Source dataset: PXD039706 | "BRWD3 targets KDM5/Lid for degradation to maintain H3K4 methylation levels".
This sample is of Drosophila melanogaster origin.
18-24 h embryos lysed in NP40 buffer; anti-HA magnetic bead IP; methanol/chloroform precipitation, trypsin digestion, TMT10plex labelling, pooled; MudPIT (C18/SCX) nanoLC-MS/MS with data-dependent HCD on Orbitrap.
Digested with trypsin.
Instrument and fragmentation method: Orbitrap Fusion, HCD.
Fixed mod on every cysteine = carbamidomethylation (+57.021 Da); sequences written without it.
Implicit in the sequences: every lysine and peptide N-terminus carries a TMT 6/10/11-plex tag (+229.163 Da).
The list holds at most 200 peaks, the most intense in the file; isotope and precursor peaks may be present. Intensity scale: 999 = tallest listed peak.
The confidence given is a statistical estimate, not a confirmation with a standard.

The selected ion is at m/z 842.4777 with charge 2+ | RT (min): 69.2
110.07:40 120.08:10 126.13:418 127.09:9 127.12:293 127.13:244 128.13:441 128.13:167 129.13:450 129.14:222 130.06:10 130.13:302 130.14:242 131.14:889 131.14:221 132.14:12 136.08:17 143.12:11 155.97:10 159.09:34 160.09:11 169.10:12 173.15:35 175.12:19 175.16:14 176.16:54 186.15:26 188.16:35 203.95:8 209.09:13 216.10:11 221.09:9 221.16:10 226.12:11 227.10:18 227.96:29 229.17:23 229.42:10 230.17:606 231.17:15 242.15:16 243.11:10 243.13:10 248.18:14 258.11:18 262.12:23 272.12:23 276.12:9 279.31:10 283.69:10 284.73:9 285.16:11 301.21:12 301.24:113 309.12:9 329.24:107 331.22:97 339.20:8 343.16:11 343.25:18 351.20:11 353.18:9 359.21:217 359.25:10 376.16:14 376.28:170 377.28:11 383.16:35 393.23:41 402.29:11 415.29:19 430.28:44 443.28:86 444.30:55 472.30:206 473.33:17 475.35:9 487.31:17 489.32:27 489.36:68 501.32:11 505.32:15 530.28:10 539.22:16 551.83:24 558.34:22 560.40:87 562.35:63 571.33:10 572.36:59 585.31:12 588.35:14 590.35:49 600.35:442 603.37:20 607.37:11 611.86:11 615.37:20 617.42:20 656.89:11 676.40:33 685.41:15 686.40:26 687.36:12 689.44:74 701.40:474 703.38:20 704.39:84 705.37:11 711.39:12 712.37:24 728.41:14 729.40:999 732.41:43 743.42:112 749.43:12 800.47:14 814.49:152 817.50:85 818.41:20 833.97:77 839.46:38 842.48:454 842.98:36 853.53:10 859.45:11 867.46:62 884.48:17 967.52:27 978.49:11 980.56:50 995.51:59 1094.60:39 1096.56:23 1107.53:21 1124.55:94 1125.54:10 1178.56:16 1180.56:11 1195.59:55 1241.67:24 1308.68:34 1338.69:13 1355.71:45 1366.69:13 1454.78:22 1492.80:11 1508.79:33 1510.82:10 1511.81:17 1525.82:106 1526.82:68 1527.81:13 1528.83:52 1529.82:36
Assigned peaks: 376.28: y1, 489.36: y2, 560.40: y3, 689.44: y4, 817.50: y5, 980.56: y6, 1094.60: y7, 1241.67: y8, 1355.71: y9, 329.24: b1, 443.28: b2, 590.35: b3, 704.39: b4, 867.46: b5, 995.51: b6, 1124.55: b7, 1195.59: b8, 1308.68: b9, 359.25: y1-NH3, 800.47: y5-NH3, 1338.69: y9-NH3, 687.36: b4-NH3, 978.49: b6-NH3, 1107.53: b7-NH3, 1178.56: b8-NH3, 301.24: a1, 415.29: a2, 562.35: a3, 676.40: a4, 839.46: a5, 967.52: a6, 1096.56: a7, 833.97: prec-NH3++, 842.48: prec++, 376.16: internal-NFN, 539.22: internal-NFNY, 120.08: Imm-F, 136.08: Imm-Y, 230.17: cleaved tag, 126.13: tag reporter, 127.12: tag reporter, 127.13: tag reporter, 128.13: tag reporter, 128.13: tag reporter, 129.13: tag reporter, 129.14: tag reporter, 130.13: tag reporter, 130.14: tag reporter, 131.14: tag reporter, 131.14: tag reporter, 132.14: tag reporter 13C, 231.17: cleaved tag 13C, 377.28: y1 13C, 842.98: prec++ 13C
Sequence: VNFNYQEALK - 99%
Monoisotopic mass: 1682.9398 Da | Precursor error: +0.7 ppm | Explained intensity: 60% | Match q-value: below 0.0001 | Measured neutral mass: 1682.941 Da